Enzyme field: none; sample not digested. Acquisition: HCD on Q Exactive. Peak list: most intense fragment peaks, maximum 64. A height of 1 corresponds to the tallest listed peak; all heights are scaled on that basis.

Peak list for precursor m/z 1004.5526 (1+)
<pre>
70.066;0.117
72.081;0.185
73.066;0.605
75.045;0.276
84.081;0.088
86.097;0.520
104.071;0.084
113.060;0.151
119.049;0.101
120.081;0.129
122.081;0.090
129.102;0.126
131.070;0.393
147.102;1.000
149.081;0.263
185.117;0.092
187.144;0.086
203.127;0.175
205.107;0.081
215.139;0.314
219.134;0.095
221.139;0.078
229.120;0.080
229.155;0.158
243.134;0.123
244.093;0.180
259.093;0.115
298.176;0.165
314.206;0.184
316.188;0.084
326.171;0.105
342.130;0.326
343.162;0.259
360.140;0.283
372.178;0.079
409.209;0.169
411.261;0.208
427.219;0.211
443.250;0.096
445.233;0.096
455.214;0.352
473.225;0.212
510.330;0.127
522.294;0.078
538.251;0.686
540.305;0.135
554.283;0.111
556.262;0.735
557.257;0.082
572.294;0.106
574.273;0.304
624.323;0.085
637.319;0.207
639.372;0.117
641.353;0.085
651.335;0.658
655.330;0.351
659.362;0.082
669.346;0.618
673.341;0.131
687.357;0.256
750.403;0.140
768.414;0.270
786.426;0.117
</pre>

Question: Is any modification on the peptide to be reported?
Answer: No, nothing to report.

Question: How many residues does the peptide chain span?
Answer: 9 residues.

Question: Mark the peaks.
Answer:
219.134 y2 +SI
259.093 b2 +EE
360.140 b3 +T
473.225 b4 +I
574.273 b5 +T
687.357 b6 +L
786.426 b7 +V
455.214 b4-H2O
556.262 b5-H2O
669.346 b6-H2O
768.414 b7-H2O
445.233 a4
659.362 a6
298.176 TIT-H2O internal
314.206 TLV internal
316.188 TIT internal
72.081 imm. V
86.097 imm. L/I

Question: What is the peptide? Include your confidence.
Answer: EETITLVSI 0.99

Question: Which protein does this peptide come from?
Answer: Transmembrane protein 131 (TMEM131, Q92545), residues 138 to 146.

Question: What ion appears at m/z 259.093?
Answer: mz=259.093; ion=b2; description=the first 2 residues (EE), charge 1+

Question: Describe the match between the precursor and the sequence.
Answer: The m/z should be 1004.5510 in theory, so the error is +1.6 ppm.

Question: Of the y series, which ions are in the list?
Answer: y2.